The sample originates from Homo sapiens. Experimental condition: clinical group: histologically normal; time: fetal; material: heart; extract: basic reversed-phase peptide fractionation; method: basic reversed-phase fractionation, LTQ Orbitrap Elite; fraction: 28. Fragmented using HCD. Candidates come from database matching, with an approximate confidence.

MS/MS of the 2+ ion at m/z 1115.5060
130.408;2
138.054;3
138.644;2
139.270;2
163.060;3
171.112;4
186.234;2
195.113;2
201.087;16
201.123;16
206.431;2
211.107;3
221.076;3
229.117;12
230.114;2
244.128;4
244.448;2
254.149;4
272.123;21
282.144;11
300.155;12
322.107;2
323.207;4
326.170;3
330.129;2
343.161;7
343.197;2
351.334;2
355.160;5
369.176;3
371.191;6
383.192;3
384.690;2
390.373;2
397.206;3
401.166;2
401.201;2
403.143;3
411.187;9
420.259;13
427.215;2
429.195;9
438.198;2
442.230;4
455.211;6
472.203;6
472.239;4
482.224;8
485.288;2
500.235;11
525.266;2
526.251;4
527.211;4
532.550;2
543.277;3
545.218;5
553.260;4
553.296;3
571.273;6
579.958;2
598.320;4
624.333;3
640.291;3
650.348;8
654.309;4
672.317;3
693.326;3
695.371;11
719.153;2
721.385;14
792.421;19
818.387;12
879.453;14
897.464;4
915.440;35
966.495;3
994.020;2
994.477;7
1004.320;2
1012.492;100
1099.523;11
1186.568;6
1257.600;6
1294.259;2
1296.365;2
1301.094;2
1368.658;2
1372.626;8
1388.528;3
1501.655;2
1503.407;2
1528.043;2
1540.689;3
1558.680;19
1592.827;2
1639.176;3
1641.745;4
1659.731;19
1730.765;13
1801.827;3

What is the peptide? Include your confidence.
EVAEAATGEDASSPPPKTEAASD - 99%

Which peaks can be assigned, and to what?
171.112 = int VA, 195.113 = int PP, 201.087 = int AE, 201.123 = a2, 211.107 = b2-H2O, 221.076 = y2, 229.117 = b2, 230.114 = int ATG, 244.128 = int AAT, 272.123 = int AEA, 282.144 = b3-H2O, 300.155 = b3, 323.207 = int PPK, 343.161 = int AEAA, 369.176 = int SSPP, 371.191 = int VAEA, 401.201 = a4, 403.143 = int TGED, 411.187 = b4-H2O, 420.259 = int PPPK, 429.195 = b4, 472.239 = a5, 482.224 = b5-H2O, 500.235 = b5, 543.277 = a6, 553.260 = b6-H2O, 553.296 = int PPKTE, 571.273 = b6, 598.320 = int PKTEAA, 624.333 = int PPKTEA, 650.348 = int PPPKTE, 654.309 = b7-H2O, 672.317 = b7, 818.387 = y8, 915.440 = y9, 994.477 = y10-H2O, 1012.492 = y10, 1099.523 = y11, 1186.568 = y12, 1257.600 = y13, 1372.626 = y14, 1501.655 = y15, 1540.689 = y16-H2O, 1558.680 = y16, 1659.731 = y17, 1730.765 = y18

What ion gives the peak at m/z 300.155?
m/z 300.155 corresponds to b3, i.e. the first 3 residues (EVA), charge 1+.

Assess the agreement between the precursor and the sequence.
That is an error of +2.4 ppm, since the calculated m/z is 1115.5033.